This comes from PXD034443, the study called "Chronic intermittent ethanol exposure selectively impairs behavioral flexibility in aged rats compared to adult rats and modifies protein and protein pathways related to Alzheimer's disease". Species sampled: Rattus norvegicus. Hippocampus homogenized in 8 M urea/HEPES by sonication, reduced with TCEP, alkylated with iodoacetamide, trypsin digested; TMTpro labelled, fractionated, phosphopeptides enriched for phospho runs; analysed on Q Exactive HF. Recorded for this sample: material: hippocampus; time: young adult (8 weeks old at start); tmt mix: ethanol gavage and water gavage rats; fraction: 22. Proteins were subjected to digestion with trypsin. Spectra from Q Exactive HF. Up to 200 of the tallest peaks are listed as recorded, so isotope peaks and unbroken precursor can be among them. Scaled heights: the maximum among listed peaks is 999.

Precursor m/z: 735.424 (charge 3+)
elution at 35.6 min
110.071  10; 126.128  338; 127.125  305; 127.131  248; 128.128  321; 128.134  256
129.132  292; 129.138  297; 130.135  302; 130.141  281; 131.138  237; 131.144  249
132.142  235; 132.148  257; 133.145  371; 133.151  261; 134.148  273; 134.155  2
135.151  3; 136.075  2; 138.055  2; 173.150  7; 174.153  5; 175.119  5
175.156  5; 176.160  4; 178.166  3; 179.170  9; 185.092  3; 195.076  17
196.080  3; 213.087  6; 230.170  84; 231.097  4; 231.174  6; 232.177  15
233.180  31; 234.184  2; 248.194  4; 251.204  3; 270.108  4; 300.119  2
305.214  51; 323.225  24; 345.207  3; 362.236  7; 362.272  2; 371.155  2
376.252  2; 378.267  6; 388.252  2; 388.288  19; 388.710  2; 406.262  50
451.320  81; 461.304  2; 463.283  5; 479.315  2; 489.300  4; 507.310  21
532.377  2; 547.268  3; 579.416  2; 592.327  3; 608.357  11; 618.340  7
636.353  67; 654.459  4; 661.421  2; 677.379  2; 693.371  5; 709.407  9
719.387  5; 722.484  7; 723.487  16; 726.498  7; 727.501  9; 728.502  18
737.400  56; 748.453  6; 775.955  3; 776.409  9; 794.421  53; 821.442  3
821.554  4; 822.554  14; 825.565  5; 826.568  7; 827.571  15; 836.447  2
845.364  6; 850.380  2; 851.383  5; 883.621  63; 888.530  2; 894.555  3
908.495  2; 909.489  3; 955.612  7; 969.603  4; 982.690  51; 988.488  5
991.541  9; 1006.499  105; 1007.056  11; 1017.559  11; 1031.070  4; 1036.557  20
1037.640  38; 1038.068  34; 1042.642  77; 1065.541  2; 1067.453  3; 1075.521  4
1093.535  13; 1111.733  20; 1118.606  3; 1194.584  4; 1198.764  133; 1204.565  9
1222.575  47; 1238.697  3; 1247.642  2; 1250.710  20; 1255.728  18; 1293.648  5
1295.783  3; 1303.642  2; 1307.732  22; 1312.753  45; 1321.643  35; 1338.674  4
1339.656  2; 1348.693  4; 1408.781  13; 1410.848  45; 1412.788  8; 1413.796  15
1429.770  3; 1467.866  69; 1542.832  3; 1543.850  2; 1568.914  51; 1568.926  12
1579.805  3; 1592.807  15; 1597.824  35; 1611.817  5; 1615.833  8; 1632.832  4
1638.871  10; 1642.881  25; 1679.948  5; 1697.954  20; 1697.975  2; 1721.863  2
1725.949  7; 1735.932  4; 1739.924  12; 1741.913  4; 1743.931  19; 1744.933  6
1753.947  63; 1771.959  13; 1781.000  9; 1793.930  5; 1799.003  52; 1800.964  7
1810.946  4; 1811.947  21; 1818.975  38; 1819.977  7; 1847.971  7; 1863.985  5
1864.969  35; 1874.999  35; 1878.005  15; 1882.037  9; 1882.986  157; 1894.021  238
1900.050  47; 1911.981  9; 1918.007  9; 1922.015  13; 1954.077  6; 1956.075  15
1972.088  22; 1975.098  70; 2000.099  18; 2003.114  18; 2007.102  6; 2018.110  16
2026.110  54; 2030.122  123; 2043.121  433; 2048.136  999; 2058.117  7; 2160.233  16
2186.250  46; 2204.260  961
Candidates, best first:
1) [TMTpro]-TTETGPDSEVK[TMTpro]K[TMTpro] (high)
Monoisotopic mass: 2203.2518 Da | Matched intensity: 66% | Cleavages seen: 10 of 11 | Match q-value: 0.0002 | From protein: Band 4.1-like protein 1 (Epb41l1, Q9WTP0) | Position in protein: 2-13 | Species: Rattus norvegicus | Order not fixed by the main ion series: P6-D7
Fragment ions:
| m/z | ion |
|---|---|
| 126.128 | reporter |
| 127.125 | reporter |
| 127.131 | reporter |
| 128.128 | reporter |
| 128.134 | reporter |
| 129.132 | reporter |
| 129.138 | reporter |
| 130.135 | reporter |
| 130.141 | reporter |
| 131.138 | reporter |
| 131.144 | reporter |
| 132.142 | reporter |
| 132.148 | reporter |
| 133.145 | reporter |
| 133.151 | reporter |
| 134.148 | reporter |
| 134.155 | reporter |
| 135.151 | reporter |
| 270.108 | int(GPD) |
| 300.119 | int(PDS) |
| 305.214 | whole tag |
| 371.155 | int(TGPD) |
| 378.267 | a1 |
| 406.262 | b1 |
| 451.320 | y1 |
| 479.315 | a2 |
| 489.300 | b2-18 |
| 507.310 | b2 |
| 608.357 | a3 |
| 618.340 | b3-18 |
| 636.353 | b3 |
| 661.421 | int(EVK[TMTpro]) |
| 709.407 | a4 |
| 719.387 | b4-18 |
| 737.400 | b4 |
| 748.453 | int(SEVK[TMTpro]) |
| 775.955 | y9-18^2 |
| 776.409 | b5-18 |
| 794.421 | b5 |
| 883.621 | y2 |
| 982.690 | y3 |
| 988.488 | b7-18 |
| 1006.499 | b7 |
| 1065.541 | a8 |
| 1075.521 | b8-18 |
| 1093.535 | b8 |
| 1111.733 | y4 |
| 1194.584 | a9 |
| 1198.764 | y5 |
| 1204.565 | b9-18 |
| 1222.575 | b9 |
| 1293.648 | a10 |
| 1295.783 | y6-18 |
| 1303.642 | b10-18 |
| 1321.643 | b10 |
| 1410.848 | y7 |
| 1467.866 | y8 |
| 1568.914 | y9 |
| 1679.948 | y10-18 |
| 1697.954 | y10 |
| 1725.949 | a11 |
| 1735.932 | b11-18 |
| 1753.947 | b11 |
| 1781.000 | y11-18 |
| 1799.003 | y11 |
| 2204.260 | precursor |